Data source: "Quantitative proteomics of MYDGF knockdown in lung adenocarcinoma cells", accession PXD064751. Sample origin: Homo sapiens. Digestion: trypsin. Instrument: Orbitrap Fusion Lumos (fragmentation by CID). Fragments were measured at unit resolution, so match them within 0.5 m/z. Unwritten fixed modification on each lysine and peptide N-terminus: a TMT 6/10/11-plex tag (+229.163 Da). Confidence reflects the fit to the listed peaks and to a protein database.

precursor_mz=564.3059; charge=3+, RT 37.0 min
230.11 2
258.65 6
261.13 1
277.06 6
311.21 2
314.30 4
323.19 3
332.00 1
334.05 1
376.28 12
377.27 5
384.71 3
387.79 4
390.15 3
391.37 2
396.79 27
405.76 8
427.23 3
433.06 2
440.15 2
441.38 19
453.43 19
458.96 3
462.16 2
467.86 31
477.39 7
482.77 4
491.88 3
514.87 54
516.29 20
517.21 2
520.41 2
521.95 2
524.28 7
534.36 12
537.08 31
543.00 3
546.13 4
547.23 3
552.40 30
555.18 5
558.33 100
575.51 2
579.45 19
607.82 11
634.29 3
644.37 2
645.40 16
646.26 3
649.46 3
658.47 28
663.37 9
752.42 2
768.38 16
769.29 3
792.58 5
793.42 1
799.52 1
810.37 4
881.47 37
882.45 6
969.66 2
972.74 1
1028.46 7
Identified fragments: {"558.33": "precursor-H2O+++", "514.87": "b6++", "881.47": "b5", "658.47": "b9++", "396.79": "y5-H2O++", "516.29": "y3-H2O", "579.45": "b7++", "453.43": "y6-H2O++", "441.38": "b5++", "768.38": "b4", "645.40": "y4-H2O", "534.36": "y3", "376.28": "y1", "607.82": "b8++", "663.37": "y4", "405.76": "y5++", "1028.46": "b6", "524.28": "b2", "477.39": "y2", "882.45": "b5 13C", "810.37": "y5", "769.29": "b4 13C", "646.26": "y4-H2O 13C", "517.21": "y3-H2O 13C"}
Top hit: M(ox)FPFIM(ox)EGTK
ID confidence: 99%
Calculated mass: 1689.8876 Da; Precursor mass error: +4.9 ppm; Intensity explained: 70%; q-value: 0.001; Source protein: Cytoskeleton-associated protein 5 (CKAP5, Q14008); Precursor neutral mass: 1689.896 Da; Order taken from the database: M1-F2, P3-F4